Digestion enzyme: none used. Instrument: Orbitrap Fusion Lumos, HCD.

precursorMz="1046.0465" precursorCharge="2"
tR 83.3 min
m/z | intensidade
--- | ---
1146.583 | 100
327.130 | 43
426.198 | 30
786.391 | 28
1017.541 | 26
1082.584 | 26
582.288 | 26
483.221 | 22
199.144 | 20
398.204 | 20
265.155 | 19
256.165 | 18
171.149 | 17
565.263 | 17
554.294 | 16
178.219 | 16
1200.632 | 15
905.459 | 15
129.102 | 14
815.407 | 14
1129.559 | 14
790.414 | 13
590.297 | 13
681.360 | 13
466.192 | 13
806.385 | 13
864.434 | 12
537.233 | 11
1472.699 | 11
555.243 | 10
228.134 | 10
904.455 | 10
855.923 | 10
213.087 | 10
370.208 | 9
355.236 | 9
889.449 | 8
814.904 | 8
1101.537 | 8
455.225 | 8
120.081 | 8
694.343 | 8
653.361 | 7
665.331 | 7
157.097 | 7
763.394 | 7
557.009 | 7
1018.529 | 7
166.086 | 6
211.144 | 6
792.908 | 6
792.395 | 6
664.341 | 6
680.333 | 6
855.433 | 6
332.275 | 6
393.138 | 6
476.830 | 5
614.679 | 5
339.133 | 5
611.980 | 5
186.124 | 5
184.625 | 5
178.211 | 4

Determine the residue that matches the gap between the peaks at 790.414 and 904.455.
The peaks are 114.041 apart, matching asparagine (N) with residue mass 114.043.

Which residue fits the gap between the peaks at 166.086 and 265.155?
Gap: 99.069 | Match: valine (V) | Residue mass: 99.068

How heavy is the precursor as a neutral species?
It is 2090.078 Da, since (m/z − 1.00728) × 2 gives that value.

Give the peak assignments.
y1: 166.09
y2: 265.16
b6: 590.30
b8: 790.41
b9: 904.46
b10: 1017.54
b11: 1146.58
b14: 1472.70
b15^2: 786.39
b16^2: 814.90
b17^2: 864.43
b11-CH4SO: 1082.58
b11-NH3: 1129.56
b16-NH3^2: 806.39
b17-H2O^2: 855.43
b17-NH3^2: 855.92
b18-NH3^2: 905.46
internal VGV: 256.17
internal PDN: 327.13
internal VGVV: 355.24
internal NVGV: 370.21
internal PDNV: 426.20
internal PDNVG: 483.22
internal PDNVGV: 582.29
imm(F): 120.08
b16^2 M+1: 815.41

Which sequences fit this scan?
SGLKGM[Oxidation]SLNLEPDNVGVVVF
Certainty: 99%
Next best: -

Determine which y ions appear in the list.
y1 and y2.

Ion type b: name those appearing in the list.
b6, b8, b9, b10, b11, b14, b15, b16 and b17.